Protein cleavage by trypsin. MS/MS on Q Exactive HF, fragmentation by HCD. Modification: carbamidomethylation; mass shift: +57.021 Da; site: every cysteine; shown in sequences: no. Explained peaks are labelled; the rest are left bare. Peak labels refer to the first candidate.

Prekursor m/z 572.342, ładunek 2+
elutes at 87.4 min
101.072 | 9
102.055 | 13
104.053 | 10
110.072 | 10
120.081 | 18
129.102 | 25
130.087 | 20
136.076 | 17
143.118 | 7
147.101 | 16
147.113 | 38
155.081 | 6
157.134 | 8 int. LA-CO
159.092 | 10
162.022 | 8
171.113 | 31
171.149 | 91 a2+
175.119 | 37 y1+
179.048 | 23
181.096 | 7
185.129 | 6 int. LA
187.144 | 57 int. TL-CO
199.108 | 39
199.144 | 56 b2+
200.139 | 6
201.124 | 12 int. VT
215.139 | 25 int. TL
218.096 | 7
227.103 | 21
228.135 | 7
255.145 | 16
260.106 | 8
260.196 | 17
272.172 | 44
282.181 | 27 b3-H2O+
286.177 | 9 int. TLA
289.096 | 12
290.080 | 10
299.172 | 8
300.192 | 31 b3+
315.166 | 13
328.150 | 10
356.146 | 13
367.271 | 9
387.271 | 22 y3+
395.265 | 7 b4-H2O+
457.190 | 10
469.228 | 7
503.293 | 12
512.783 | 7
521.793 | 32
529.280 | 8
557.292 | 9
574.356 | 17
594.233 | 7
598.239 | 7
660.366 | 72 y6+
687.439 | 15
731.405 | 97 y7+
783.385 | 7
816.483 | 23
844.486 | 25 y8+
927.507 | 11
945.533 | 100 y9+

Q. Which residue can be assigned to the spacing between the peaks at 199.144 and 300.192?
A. Subtraction gives 101.048, which matches the residue mass of threonine (T) (101.048).

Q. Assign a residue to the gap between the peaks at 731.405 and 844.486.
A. The separation is 113.081, consistent with leucine or isoleucine (L/I) at residue mass 113.084.

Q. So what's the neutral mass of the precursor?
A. From (m/z − 1.00728) × 2 we get 1142.669 Da.

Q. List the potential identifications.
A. VVTLAGTDLVR
Probability correct: 0.99
Close rivals: -
Likely also present: TPEELSNLIK (2+, m/z 572.32): y1+ 147.113, b2+ 199.108, y2+ 260.196, b3+ 328.150, b4+ 457.190, y5+ 574.356, y6+ 687.439, y7+ 816.483